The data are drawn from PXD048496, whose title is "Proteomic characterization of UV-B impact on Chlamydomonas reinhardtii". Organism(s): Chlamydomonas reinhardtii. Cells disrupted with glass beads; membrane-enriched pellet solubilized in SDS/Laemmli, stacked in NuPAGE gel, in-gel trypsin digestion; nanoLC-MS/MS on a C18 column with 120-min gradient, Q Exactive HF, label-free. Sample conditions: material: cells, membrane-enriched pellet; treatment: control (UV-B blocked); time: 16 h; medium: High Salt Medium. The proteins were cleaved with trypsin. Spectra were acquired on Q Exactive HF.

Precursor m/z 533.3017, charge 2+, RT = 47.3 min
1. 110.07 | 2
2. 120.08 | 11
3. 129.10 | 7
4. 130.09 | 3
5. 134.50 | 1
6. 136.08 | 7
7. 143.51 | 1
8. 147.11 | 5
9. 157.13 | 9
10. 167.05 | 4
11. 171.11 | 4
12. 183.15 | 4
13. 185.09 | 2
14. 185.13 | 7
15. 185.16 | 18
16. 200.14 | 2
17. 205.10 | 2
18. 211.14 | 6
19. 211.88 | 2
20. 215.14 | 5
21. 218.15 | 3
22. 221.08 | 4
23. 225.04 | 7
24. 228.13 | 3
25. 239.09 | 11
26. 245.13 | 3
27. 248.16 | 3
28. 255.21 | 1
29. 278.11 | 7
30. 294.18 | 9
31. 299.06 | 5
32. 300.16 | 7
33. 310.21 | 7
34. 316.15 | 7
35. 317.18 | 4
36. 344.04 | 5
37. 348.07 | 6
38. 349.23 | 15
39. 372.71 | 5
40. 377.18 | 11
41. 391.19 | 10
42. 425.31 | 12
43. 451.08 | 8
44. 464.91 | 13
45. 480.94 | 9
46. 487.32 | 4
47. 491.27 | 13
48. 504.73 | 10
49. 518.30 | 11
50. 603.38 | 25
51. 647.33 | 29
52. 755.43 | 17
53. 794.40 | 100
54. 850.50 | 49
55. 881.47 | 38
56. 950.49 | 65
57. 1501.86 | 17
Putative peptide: LADYPIVFK (prob. 99%)
Molecular formula: C53H80N10O13
Monoisotopic mass: 1064.5906 Da
Precursor error: -1.7 ppm
Share of listed intensity explained: 20%
Backbone bonds with an ion: 5 of 8
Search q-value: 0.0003
Neutral mass: 1064.589 Da
Residues whose order the peaks leave open: L1-A2, P5-V7
Fragment annotation:
1. 110.07 | 2 (unknown)
2. 120.08 | 11 (imm(F))
3. 129.10 | 7 (y1-18)
4. 130.09 | 3 (y1-17)
5. 134.50 | 1 (unknown)
6. 136.08 | 7 (imm(Y))
7. 143.51 | 1 (unknown)
8. 147.11 | 5 (y1)
9. 157.13 | 9 (a2)
10. 167.05 | 4 (unknown)
11. 171.11 | 4 (unknown)
12. 183.15 | 4 (unknown)
13. 185.09 | 2 (unknown)
14. 185.13 | 7 (b2)
15. 185.16 | 18 (unknown)
16. 200.14 | 2 (unknown)
17. 205.10 | 2 (unknown)
18. 211.14 | 6 (unknown)
19. 211.88 | 2 (unknown)
20. 215.14 | 5 (unknown)
21. 218.15 | 3 (unknown)
22. 221.08 | 4 (unknown)
23. 225.04 | 7 (unknown)
24. 228.13 | 3 (unknown)
25. 239.09 | 11 (unknown)
26. 245.13 | 3 (unknown)
27. 248.16 | 3 (unknown)
28. 255.21 | 1 (unknown)
29. 278.11 | 7 (unknown)
30. 294.18 | 9 (y2)
31. 299.06 | 5 (unknown)
32. 300.16 | 7 (b3)
33. 310.21 | 7 (unknown)
34. 316.15 | 7 (unknown)
35. 317.18 | 4 (unknown)
36. 344.04 | 5 (unknown)
37. 348.07 | 6 (unknown)
38. 349.23 | 15 (unknown)
39. 372.71 | 5 (unknown)
40. 377.18 | 11 (unknown)
41. 391.19 | 10 (unknown)
42. 425.31 | 12 (unknown)
43. 451.08 | 8 (unknown)
44. 464.91 | 13 (unknown)
45. 480.94 | 9 (unknown)
46. 487.32 | 4 (unknown)
47. 491.27 | 13 (unknown)
48. 504.73 | 10 (unknown)
49. 518.30 | 11 (unknown)
50. 603.38 | 25 (y5)
51. 647.33 | 29 (unknown)
52. 755.43 | 17 (unknown)
53. 794.40 | 100 (unknown)
54. 850.50 | 49 (unknown)
55. 881.47 | 38 (y7)
56. 950.49 | 65 (unknown)
57. 1501.86 | 17 (unknown)